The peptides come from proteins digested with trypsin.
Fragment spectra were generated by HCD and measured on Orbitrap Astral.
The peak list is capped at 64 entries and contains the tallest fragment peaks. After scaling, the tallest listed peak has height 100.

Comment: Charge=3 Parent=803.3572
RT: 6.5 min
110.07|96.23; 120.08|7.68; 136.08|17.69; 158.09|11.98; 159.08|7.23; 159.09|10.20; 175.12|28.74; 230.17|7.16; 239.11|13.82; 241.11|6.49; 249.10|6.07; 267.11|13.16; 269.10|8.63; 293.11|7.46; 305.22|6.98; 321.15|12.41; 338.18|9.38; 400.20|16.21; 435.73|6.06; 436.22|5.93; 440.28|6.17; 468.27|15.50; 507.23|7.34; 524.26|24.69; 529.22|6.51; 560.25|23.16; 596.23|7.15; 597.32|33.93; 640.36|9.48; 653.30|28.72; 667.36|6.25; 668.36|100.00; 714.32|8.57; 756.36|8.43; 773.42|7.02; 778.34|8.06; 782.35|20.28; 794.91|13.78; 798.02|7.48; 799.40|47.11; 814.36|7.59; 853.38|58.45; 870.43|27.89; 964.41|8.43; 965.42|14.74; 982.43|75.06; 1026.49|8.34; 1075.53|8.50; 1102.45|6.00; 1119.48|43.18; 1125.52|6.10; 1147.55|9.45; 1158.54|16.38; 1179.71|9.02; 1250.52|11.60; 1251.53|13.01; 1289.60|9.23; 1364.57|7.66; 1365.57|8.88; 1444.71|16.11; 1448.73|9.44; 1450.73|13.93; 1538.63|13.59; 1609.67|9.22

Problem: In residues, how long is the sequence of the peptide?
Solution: A total of 17 residues.

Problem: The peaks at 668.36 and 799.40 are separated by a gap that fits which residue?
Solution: Delta = 131.04; match: methionine (M) (residue mass 131.04).

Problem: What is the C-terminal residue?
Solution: Arginine, i.e. R.

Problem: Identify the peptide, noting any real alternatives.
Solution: (tmtpro)-YEAMASSNMHEAEEWYR, 99%

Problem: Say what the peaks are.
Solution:
110.07: imm. H
136.08: imm. Y
158.09: y1-NH3
159.08: int AS
159.09: imm. W
175.12: y1
239.11: int HE-CO
241.11: int MH-CO
249.10: int HE-H2O
267.11: int HE
269.10: int MH
321.15: y2-NH3
338.18: y2
440.28: a1
468.27: b1
507.23: y3-NH3
524.26: y3
560.25: y8(2+)
597.32: b2
640.36: a3
653.30: y4
668.36: b3
778.34: b11(2+)
782.35: y5
799.40: b4
853.38: y6
870.43: b5
964.41: y7-H2O
982.43: y7
1026.49: b7-H2O
1102.45: y8-NH3
1119.48: y8
1158.54: b8
1250.52: y9
1251.53: y9 M+1
1364.57: y10
1365.57: y10 M+1
1538.63: y12
1609.67: y13

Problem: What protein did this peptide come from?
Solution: Glial fibrillary acidic protein (GFAP, P14136), residues 242 to 258.

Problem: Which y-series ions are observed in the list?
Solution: y1, y2, y3, y4, y5, y6, y7, y8, y9, y10, y12 and y13.

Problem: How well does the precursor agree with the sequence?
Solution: Theory gives m/z 803.3584; the error is then -1.5 ppm.

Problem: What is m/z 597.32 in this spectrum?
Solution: The ion at m/z 597.32 is b2, corresponding to the first 2 residues (YE), charge 1+.